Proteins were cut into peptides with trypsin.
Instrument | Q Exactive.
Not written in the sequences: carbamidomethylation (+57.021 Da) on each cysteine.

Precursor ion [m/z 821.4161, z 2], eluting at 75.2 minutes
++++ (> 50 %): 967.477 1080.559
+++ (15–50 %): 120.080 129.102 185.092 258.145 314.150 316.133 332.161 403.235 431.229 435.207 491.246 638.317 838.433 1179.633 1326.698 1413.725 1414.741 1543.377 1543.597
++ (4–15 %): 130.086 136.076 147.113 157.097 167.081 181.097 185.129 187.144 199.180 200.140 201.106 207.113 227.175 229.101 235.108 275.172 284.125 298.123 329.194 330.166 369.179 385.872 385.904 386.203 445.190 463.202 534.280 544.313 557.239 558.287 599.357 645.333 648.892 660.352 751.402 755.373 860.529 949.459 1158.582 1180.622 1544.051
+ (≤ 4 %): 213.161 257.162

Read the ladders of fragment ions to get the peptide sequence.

The precursor sits at m/z 821.4161 with charge 2+, so the neutral mass is 1640.818 Da.

y series from the C-terminal end, starting value H2O + H+ (19.018):
y1 147.113: +128.095 = K
y2 275.172: +128.059 = Q
y4 491.246: +216.074 = a gap that may be D + T, or E + S (this step gives no order)
y5 638.317: +147.071 = F
y6 751.402: +113.085 = L/I
y7 838.433: +87.031 = S
y8 967.477: +129.044 = E
y9 1080.559: +113.082 = L/I
y10 1179.633: +99.074 = V
y11 1326.698: +147.065 = F
y12 1413.725: +87.027 = S
Between the last y ion and the whole peptide (MH+): 228.10 = a gap that may be D + L/I, or E + V, or M + P, or N + N (this step gives no order)

The b ions, taken from the N-terminus, build up from a proton (1.007):
b2 229.101: +228.094 = a gap that may be D + L/I, or E + V, or M + P, or N + N (this step gives no order)
b3 316.133: +87.032 = S
b4 463.202: +147.069 = F

What the steps support is [228.094]SFVLESLF[216.074]QK; they leave the rest open. L = Leu or Ile.

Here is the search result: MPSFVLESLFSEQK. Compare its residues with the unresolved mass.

Gap 228.094 -> MP (228.093)
Gap 216.074 -> SE (216.075)
The whole peptide comes to 1640.812 Da, against 1640.818 measured.

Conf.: 99%
Fragment assignments: y9+ = 1080.559, y8+ = 967.477, y7+ = 838.433, immonium F = 120.080, y10+ = 1179.633, int PSF = 332.161, y4+ = 491.246, int PSFV = 431.229, y5+ = 638.317, int PS = 185.092, b3+ = 316.133, y2-NH3+ = 258.145, int PSF-H2O = 314.150, y1-H2O+ = 129.102, a4+ = 435.207, y12+ = 1413.725, y11+ = 1326.698, int SF = 235.108, b3-H2O+ = 298.123, a2+ = 201.106, y8-H2O+ = 949.459, y6+ = 751.402, y1+ = 147.113, y1-NH3+ = 130.086, b4+ = 463.202, y2+ = 275.172, b2+ = 229.101, int PSFVL = 544.313, int PS-CO = 157.097, int SF-CO = 207.113, b4-H2O+ = 445.190, y3-H2O+ = 386.203, int PS-H2O = 167.081, int LES = 330.166, int VL = 213.161, y2-H2O+ = 257.162